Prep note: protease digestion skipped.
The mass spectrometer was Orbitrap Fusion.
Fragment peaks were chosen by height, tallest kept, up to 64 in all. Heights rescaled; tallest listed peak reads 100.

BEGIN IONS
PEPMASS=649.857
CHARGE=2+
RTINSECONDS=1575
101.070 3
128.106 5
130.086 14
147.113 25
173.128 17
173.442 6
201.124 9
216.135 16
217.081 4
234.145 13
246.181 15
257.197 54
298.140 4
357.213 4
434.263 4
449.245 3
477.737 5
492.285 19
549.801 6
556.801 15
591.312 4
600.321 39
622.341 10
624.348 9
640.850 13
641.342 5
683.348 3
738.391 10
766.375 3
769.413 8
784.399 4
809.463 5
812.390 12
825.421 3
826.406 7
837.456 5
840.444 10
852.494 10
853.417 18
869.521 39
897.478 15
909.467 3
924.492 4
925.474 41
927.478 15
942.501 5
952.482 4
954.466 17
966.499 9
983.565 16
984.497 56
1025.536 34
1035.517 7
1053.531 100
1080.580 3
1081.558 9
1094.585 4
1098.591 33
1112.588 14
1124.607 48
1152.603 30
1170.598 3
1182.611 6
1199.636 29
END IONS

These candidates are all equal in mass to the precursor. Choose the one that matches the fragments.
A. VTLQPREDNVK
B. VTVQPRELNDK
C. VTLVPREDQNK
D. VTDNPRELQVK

(D)

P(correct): 99%
Fragment assignments: 147.113 is y_1, 246.181 is y_2, 869.521 is y_7, 983.565 is y_8, 492.285 is y_8(2+), 1098.591 is y_9, 549.801 is y_9(2+), 1199.636 is y_10, 600.321 is y_10(2+), 201.124 is b_2, 683.348 is b_6, 812.390 is b_7, 925.474 is b_8, 1053.531 is b_9, 1152.603 is b_10, 130.086 is y_1-NH3, 357.213 is y_3-NH3, 852.494 is y_7-NH3, 1080.580 is y_9-H2O, 1081.558 is y_9-NH3, 1182.611 is y_10-NH3, 591.312 is y_10-H2O(2+), 298.140 is b_3-H2O, 1035.517 is b_9-H2O, 173.128 is a_2, 784.399 is a_7, 897.478 is a_8, 1025.536 is a_9, 1124.607 is a_10, 640.850 is precursor-H2O(2+), 641.342 is precursor-NH3(2+), 217.081 is int(TD), 624.348 is int(PRELQ), 101.070 is Q immonium